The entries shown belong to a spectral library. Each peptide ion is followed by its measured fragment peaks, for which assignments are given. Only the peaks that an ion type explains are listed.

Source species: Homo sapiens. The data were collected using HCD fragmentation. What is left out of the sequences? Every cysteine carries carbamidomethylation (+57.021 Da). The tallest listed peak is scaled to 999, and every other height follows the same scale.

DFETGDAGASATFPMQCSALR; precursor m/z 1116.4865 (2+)
120.081 129 imm F
175.119 232 y1
235.108 228 a2
263.103 191 b2
274.104 42 int. TGD
277.118 56 int. FE
345.142 42 int. TGDA
392.142 89 b3
446.276 62 y4
493.195 45 b4
532.202 56 b5-H2O
550.223 48 b5
606.304 115 y5
647.236 47 b6-H2O
665.242 42 b6
718.275 44 b7-H2O
734.368 58 y6
736.272 52 b7
846.321 52 b9-H2O
864.337 53 b9
945.433 62 y8-NH3
962.457 999 y8
1109.526 337 y9
1210.575 340 y10
1281.618 287 y11
1368.640 448 y12
1439.683 162 y13
1496.702 368 y14
1567.745 148 y15
1682.784 61 y16
1739.787 75 y17
Conf.: confident

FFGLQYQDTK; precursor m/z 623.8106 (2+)
86.097 384 imm L/I
101.072 113 imm Q
120.082 999 imm F
129.103 92 y1-H2O
130.087 22 y1-NH3
136.076 199 imm Y
143.118 40 int. GL-CO
147.113 54 y1
171.113 15 int. GL
216.100 13 int. QD-CO
242.151 15 int. LQ
244.094 20 int. QD
248.162 71 y2
267.150 212 a2
292.131 22 int. QY
295.143 73 b2
299.174 59 int. GLQ
352.168 59 b3
363.190 38 y3
407.160 14 int. YQD
473.233 14 y4-H2O
474.226 12 y4-NH3
491.253 15 y4
654.312 80 y5
764.363 13 y6-H2O
765.357 40 y6-NH3
782.377 21 y6
895.467 13 y7
952.477 121 y8
Conf.: confident

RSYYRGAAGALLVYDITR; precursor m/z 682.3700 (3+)
175.119 406 y1
200.103 177 int. GAA
242.150 57 int. GAL
276.166 119 y2
298.212 66 int. ALL
389.251 338 y3
504.275 234 y4
667.339 802 y5
766.408 974 y6
879.491 999 y7
992.575 623 y8
1120.635 472 y10
Conf.: confident

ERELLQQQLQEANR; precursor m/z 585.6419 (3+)
175.119 84 y1
242.150 214 int. LQ
257.124 87 int. QQ
272.137 40 y2-NH3
289.162 72 y2
300.149 74 y5-H2O++
309.156 48 y5++
360.196 381 y3
385.215 168 b6++
415.194 51 b3
440.237 167 b7-H2O++
440.733 43 b7-NH3++
449.245 57 b7++
484.750 87 y8-H2O++
489.241 713 y4
510.264 96 b4-H2O
513.274 89 b8++
528.278 531 b4
561.306 51 b9-NH3++
569.814 78 b9++
599.290 100 y5-H2O
600.276 288 y5-NH3
613.367 100 a5
617.301 999 y5
623.353 192 b5-H2O
624.339 57 b5-NH3
641.361 909 b5
730.384 922 y6
769.418 645 b6
841.423 81 y7-NH3
858.436 443 y7
880.459 55 b7-NH3
897.482 316 b7
969.486 89 y8-NH3
986.496 92 y8
1025.543 197 b8
Conf.: confident